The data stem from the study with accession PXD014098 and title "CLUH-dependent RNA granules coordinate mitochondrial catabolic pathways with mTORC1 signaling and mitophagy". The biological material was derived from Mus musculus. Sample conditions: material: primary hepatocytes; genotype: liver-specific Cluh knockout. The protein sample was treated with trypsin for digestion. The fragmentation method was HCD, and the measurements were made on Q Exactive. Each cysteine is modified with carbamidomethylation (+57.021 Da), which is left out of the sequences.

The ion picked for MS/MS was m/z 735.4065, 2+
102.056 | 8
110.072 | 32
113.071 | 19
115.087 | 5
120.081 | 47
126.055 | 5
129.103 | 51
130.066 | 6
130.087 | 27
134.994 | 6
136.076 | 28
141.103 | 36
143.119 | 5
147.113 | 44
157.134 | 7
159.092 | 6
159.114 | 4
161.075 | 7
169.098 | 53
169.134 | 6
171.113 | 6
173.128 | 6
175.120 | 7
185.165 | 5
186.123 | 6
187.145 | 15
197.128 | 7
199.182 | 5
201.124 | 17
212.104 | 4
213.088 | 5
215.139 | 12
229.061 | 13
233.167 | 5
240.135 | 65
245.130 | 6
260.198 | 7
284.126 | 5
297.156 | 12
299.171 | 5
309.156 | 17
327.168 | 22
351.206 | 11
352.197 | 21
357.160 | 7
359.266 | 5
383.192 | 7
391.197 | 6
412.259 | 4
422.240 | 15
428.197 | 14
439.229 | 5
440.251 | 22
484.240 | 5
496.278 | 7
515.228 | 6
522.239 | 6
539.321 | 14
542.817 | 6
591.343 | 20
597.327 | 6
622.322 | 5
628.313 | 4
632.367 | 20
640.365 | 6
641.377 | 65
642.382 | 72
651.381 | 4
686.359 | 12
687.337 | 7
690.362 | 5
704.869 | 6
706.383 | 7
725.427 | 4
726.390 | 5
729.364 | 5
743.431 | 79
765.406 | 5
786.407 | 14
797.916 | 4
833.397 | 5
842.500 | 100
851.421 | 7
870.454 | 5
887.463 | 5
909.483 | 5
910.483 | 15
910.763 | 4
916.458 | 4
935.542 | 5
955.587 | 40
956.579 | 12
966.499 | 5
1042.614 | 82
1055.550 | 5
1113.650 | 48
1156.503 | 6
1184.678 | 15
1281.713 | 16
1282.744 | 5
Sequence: GMPAASLVTPADVIK (very strong, 99%)
Modifications: none; Theoretical neutral mass: 1468.7960 Da; Cleavages seen: 10 of 14; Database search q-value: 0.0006; Cleavage: one end was not made by the enzyme; Order taken from the database: G1-M2, P3-A4, P10-D12
Fragment assignments:
  129.103 y1-18
  130.087 y1-17
  141.103 internal-PA-28
  147.113 y1
  161.075 a2
  169.098 internal-PA
  173.128 internal-SL-28
  201.124 internal-SL
  240.135 internal-PAA
  260.198 y2
  284.126 internal-PAD
  327.168 internal-PAAS
  357.160 b4
  359.266 y3
  383.192 internal-PADV
  428.197 b5
  440.251 internal-PAASL
  496.278 internal-PADVI
  515.228 b6
  539.321 internal-PAASLV
  628.313 b7
  632.367 y13-18^2+
  641.377 y13^2+
  642.382 y6
  725.427 y7-18
  743.431 y7
  842.500 y8
  955.587 y9
  1042.614 y10
  1113.650 y11